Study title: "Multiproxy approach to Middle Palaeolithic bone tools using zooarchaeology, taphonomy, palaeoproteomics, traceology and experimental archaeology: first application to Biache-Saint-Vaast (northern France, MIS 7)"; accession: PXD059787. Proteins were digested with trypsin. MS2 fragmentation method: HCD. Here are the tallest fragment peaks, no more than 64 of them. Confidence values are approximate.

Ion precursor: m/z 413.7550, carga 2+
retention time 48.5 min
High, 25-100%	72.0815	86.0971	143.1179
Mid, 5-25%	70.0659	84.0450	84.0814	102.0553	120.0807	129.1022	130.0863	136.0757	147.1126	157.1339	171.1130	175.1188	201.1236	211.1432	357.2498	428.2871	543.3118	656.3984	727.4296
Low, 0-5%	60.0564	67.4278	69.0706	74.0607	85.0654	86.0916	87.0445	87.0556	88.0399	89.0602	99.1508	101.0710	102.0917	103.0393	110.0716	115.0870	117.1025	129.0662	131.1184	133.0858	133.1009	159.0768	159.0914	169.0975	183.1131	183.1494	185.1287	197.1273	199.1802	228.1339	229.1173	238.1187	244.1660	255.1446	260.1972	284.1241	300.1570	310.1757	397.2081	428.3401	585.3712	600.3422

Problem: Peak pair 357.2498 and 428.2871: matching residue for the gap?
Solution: The gap amounts to 71.0373; the matching residue is alanine (A) at residue mass 71.0371.

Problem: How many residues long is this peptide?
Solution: 8 residues in total.

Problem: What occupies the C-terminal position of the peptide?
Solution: That is lysine (K).

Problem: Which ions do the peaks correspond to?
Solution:
72.08	immonium V
86.10	immonium L/I
143.12	a2
357.25	y3
70.07	immonium P
171.11	b2
428.29	y4
147.11	y1
543.31	y5
129.10	y1-H2O
84.08	immonium K-NH3
201.12	ID-CO internal
727.43	y7
656.40	y6
157.13	AI-CO internal
211.14	PL internal
130.09	y1-NH3
185.13	AI internal
183.15	PL-CO internal
300.16	AID internal
229.12	ID internal
260.20	y2
284.12	DAP internal
169.10	AP internal
88.04	immonium D
397.21	IDAP internal

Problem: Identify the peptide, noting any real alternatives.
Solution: {"VAIDAPLK": "99%"}